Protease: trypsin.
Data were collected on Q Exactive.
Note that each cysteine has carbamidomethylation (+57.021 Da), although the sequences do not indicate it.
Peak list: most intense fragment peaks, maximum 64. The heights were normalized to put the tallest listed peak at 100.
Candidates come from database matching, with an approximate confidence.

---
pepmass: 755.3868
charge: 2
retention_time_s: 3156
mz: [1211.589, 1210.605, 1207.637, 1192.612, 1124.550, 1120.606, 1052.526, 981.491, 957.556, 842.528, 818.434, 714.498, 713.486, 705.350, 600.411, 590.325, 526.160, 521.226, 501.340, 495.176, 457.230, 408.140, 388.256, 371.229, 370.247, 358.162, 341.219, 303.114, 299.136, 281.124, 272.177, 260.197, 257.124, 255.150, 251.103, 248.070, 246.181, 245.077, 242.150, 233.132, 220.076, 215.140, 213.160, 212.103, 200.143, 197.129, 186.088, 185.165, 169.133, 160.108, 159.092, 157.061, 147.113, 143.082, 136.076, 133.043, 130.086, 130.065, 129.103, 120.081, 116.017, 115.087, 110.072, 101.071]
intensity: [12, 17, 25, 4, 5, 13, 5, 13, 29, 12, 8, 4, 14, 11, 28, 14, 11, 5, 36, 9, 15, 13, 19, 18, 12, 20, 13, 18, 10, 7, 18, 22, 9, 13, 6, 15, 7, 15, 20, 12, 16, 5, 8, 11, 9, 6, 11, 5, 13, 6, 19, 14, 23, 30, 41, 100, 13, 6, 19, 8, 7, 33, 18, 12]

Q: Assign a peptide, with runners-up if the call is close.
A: {"AACSYDEIVLQLK": "99%"}

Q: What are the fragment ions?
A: 133.043 (imm(C(cam))) | 136.076 (imm(Y)) | 501.340 (y_4) | 115.087 (a_2) | 143.082 (b_2) | 957.556 (y_8) | 600.411 (y_5) | 1207.637 (y_10) | 147.113 (y_1) | 260.197 (y_2) | 358.162 (int DEI) | 388.256 (y_3) | 129.103 (y_1-H2O) | 371.229 (y_3-NH3) | 303.114 (b_3) | 457.230 (int DEIV) | 713.486 (y_6) | 408.140 (int YDE) | 130.086 (y_1-NH3) | 1120.606 (y_9) | 341.219 (int VLQ) | 370.247 (y_3-H2O) | 842.528 (y_7) | 101.071 (imm(Q)) | 526.160 (int CSYD) | 495.176 (int SYDE) | 521.226 (int YDEI)
Probable second peptide in the scan: WLSAAYIDASTGVR [z=2] - 590.325 (y_6) | 705.350 (y_7) | 818.434 (y_8) | 1210.605 (y_12)